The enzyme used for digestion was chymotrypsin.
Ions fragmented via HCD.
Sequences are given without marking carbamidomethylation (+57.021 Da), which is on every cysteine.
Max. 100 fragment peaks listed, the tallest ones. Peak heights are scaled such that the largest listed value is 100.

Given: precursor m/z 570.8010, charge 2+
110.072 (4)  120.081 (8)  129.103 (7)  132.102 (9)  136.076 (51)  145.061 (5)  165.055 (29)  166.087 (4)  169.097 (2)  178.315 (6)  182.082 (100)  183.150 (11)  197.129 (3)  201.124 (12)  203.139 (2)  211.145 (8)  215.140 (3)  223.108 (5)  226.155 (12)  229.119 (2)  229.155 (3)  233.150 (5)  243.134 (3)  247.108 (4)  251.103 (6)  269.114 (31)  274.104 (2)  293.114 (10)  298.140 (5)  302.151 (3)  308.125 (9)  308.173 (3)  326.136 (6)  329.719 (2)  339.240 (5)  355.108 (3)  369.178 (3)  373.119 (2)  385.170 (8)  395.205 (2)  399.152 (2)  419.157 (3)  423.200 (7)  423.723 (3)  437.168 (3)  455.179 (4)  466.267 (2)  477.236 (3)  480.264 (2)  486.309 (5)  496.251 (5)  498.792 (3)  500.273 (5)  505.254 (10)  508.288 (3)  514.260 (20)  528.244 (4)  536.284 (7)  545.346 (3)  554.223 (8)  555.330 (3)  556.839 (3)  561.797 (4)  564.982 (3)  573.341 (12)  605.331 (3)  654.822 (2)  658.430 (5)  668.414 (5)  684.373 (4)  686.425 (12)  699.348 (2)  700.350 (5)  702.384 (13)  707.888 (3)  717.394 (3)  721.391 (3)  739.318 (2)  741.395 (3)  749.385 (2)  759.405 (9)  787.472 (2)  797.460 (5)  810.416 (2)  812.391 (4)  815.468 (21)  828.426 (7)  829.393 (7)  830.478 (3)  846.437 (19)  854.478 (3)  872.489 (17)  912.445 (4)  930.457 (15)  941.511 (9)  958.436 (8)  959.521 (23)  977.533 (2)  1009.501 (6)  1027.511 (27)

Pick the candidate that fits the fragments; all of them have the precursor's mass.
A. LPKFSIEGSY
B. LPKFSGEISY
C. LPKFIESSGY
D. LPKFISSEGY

LPKFSIEGSY, choice A. Counting the matched b and y ions gives 16 for A, 13 for B, 11 for C and 11 for D.

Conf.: almost certain, 99%
Ions assigned:
120.081,immonium F
136.076,immonium Y
145.061,int(GS)
182.082,y1
183.150,a2
201.124,int(SI)
211.145,b2
215.140,int(IE-CO)
226.155,int(PK)
243.134,int(IE)
251.103,y2-H2O
269.114,y2
274.104,int(EGS)
308.125,y3-H2O
326.136,y3
339.240,b3
437.168,y4-H2O
455.179,y4
477.236,int(FSIE)
480.264,b9 2+
486.309,b4
505.254,y9-H2O 2+
514.260,y9 2+
545.346,a5
555.330,b5-H2O
561.797,precursor-H2O 2+
573.341,b5
658.430,a6
668.414,b6-H2O
686.425,b6
702.384,int(PKFSIE)
787.472,a7
797.460,b7-H2O
815.468,b7
854.478,b8-H2O
872.489,b8
912.445,y8-H2O
930.457,y8
941.511,b9-H2O
959.521,b9
1009.501,y9-H2O
1027.511,y9